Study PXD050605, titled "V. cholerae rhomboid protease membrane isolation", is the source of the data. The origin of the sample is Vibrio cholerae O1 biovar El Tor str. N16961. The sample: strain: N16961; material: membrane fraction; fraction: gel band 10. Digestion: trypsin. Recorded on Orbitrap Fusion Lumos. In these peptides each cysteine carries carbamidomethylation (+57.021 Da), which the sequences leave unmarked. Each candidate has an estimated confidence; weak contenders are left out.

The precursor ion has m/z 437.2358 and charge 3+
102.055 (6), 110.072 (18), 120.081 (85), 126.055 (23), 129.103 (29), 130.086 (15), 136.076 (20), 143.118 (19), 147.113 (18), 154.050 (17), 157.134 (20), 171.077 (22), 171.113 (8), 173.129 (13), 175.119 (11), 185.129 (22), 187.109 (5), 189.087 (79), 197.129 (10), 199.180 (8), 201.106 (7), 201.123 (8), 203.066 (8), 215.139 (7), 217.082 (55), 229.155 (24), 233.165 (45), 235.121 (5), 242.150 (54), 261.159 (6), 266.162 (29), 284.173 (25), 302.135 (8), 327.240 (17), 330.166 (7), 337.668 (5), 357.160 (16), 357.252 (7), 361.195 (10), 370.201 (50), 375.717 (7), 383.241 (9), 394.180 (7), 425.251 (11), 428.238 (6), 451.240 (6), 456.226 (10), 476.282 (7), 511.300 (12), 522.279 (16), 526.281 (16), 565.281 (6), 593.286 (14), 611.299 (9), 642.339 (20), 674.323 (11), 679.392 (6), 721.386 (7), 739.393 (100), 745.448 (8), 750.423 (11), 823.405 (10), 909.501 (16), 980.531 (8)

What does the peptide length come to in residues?
Number of residues: 12.

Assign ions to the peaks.
147.113 is y1, 284.173 is y2, 383.241 is y3, 511.300 is y4, 642.339 is y5, 739.393 is y6, 370.201 is y6^2+, 909.501 is y8, 980.531 is y9, 217.082 is b2, 330.166 is b3, 129.103 is y1-H2O, 130.086 is y1-NH3, 266.162 is y2-H2O, 189.087 is a2, 242.150 is internal LAG, 357.160 is internal PMQ, 456.226 is internal PMQV, 593.286 is internal PMQVH, 102.055 is immonium E, 110.072 is immonium H

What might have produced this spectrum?
SELAGLPMQVHK
Certainty: 99%

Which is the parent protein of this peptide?
GDP-perosamine synthase (rfbE, Q06953), residues 258 to 269; it is shared, with other genes numbering 1.

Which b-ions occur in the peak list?
b2 and b3.

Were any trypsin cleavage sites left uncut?
Zero missed sites.

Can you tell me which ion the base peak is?
The signal at m/z 739.393 corresponds to y6, namely the last 6 residues (PMQVHK), charge 1+.